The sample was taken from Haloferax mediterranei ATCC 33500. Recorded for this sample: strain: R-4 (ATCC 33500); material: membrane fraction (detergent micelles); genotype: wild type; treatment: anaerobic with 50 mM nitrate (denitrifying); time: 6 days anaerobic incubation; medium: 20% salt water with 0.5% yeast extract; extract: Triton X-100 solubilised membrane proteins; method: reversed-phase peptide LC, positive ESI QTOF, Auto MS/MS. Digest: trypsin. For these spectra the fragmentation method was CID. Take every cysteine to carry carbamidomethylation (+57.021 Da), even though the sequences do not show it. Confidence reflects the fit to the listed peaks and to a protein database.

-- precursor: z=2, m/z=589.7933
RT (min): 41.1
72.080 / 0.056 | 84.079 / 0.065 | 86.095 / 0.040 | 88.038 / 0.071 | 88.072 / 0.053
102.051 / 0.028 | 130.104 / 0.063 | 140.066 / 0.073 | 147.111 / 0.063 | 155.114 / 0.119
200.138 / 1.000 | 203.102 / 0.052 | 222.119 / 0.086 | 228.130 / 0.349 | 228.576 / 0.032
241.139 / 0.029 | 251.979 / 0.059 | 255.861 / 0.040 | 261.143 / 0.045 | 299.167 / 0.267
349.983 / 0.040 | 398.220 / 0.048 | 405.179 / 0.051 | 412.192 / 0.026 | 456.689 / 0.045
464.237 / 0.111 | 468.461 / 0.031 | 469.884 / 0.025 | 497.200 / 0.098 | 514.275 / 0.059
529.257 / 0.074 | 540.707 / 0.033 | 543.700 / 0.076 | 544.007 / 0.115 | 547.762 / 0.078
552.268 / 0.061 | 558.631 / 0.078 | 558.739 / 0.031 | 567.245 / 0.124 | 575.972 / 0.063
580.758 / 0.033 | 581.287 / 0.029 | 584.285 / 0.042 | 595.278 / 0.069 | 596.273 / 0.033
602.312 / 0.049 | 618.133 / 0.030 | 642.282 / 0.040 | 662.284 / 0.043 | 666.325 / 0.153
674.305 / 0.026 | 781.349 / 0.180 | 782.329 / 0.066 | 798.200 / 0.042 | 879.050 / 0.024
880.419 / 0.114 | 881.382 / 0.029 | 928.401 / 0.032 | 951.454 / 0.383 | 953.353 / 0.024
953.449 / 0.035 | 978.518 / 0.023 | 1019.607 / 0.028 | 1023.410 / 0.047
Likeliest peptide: NIAVDAMTTSR
Match confidence: 0.99
Mods: none; Formula: C47H83N15O18S; Matched intensity: 54%; Bond coverage: 6 of 10; From protein: CBS domain-containing protein (HFX_5231, I3RA03); Position in protein: 5-15; Precursor neutral mass: 1177.572 Da
Fragment ions: 200.138 is a2, 951.454 is y9, 228.130 is b2, 299.167 is b3, 781.349 is y7, 666.325 is y6, 880.419 is y8, 464.237 is y4, 88.038 is imm D, 595.278 is y5, 72.080 is imm V, 203.102 is internal TT, 405.179 is internal AMTT, 86.095 is imm L/I, 581.287 is prec-NH3++